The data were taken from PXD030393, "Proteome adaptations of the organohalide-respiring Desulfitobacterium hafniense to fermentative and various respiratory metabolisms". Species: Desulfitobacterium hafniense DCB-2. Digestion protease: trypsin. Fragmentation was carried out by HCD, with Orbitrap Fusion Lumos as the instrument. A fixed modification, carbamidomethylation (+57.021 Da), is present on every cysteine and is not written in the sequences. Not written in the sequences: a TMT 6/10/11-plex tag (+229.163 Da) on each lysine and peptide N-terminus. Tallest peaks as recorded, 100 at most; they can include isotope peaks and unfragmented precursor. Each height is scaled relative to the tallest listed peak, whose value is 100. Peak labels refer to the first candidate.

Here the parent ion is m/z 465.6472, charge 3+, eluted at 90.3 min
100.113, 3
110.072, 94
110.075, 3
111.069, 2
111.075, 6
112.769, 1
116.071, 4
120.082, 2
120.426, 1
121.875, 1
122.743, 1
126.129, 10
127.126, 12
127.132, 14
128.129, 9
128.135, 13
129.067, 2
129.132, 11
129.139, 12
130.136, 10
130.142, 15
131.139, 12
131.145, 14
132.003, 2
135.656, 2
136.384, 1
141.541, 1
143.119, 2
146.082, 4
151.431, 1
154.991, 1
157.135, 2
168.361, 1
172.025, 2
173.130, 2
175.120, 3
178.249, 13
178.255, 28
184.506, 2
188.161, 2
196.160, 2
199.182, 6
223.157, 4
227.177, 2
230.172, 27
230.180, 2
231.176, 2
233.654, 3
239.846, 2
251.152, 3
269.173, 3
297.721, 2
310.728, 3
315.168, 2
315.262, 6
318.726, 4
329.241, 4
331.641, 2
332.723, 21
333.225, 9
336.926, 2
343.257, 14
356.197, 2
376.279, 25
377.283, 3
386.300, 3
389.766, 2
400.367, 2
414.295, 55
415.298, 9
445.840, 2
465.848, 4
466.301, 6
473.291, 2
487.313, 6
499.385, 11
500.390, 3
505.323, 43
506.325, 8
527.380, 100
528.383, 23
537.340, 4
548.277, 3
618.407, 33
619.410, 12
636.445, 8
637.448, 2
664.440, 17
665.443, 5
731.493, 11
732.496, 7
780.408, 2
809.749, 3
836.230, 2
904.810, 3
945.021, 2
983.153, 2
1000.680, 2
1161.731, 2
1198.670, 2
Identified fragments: y1 = 376.279, y2 = 505.323, y3 = 618.407, y4 = 731.493, b1 = 343.257, b2 = 414.295, b3 = 527.380, b4 = 664.440, b4++ = 332.723, y2-H2O = 487.313, a1 = 315.262, a2 = 386.300, a3 = 499.385, a4 = 636.445, int LI-CO = 199.182, int LH-CO = 223.157, int LI = 227.177, int LH = 251.152, imm H = 110.072, intact tag = 230.172, tag reporter = 126.129, tag reporter = 127.126, tag reporter = 127.132, tag reporter = 128.129, tag reporter = 128.135, tag reporter = 129.132, tag reporter = 129.139, tag reporter = 130.136, tag reporter = 130.142, tag reporter = 131.139, tag reporter = 131.145, imm H isotope = 111.075, intact tag isotope = 231.176, b4++ isotope = 333.225, y1 isotope = 377.283, b2 isotope = 415.298, a3 isotope = 500.390, y2 isotope = 506.325, b3 isotope = 528.383, y3 isotope = 619.410, a4 isotope = 637.448, b4 isotope = 665.443, y4 isotope = 732.496
Rank 1: IALHLIEK
Reliability: high, 99%
Other possibilities: none
Mods: only the fixed ones | Molecular formula: C60[13C]8H117N13[15N]2O15 | Theoretical neutral mass: 1393.9063 Da | Explained intensity: 81% | Neutral mass: 1393.920 Da | Order not shown by the fragments: none